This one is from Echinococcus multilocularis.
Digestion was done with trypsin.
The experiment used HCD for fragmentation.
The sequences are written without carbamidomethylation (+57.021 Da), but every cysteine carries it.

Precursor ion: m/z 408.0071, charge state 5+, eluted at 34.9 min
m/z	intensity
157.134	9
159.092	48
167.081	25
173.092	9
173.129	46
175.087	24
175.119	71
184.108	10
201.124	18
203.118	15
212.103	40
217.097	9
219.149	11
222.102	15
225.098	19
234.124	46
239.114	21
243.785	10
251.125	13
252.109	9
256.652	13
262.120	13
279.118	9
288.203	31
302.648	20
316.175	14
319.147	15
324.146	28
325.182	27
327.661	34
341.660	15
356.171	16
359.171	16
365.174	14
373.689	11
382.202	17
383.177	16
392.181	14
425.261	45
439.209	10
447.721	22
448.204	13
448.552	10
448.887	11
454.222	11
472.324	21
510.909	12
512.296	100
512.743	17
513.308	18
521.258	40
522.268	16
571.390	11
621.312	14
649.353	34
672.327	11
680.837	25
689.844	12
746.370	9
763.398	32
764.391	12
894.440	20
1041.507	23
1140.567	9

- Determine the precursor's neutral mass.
  By the relation M = (m/z − 1.00728) × 5, M is 2034.999 Da.

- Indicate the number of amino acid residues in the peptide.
  16 residues.

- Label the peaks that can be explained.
  175.119 -> y1; 288.203 -> y2; 425.261 -> y3; 512.296 -> y4; 256.652 -> y4++; 649.353 -> y5; 763.398 -> y6; 382.202 -> y6++; 894.440 -> y7; 447.721 -> y7++; 1041.507 -> y8; 521.258 -> y8++; 1140.567 -> y9; 621.312 -> y10++; 689.844 -> y11++; 325.182 -> b3; 316.175 -> y5-H2O++; 746.370 -> y6-NH3; 373.689 -> y6-NH3++; 439.209 -> y7-NH3++; 512.743 -> y8-NH3++; 680.837 -> y11-H2O++; 173.129 -> internal TV-CO; 184.108 -> internal PN-CO; 201.124 -> internal TV; 212.103 -> internal PN; 225.098 -> internal HS; 234.124 -> internal NF-CO; 239.114 -> internal HT; 252.109 -> internal NH; 262.120 -> internal NF; 279.118 -> internal FM; 324.146 -> internal WH; 359.171 -> internal PNF; 159.092 -> immonium W

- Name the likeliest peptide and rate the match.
  IPNFWHTVFMNHSHLR
Match confidence: secure

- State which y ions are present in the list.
  y1, y2, y3, y4, y5, y6, y7, y8, y9, y10 and y11.

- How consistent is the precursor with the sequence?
  Theoretical m/z 408.0073; mass error -0.4 ppm.

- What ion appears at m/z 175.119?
  The peak at m/z 175.119 is y1: the last residue (R), charge 1+.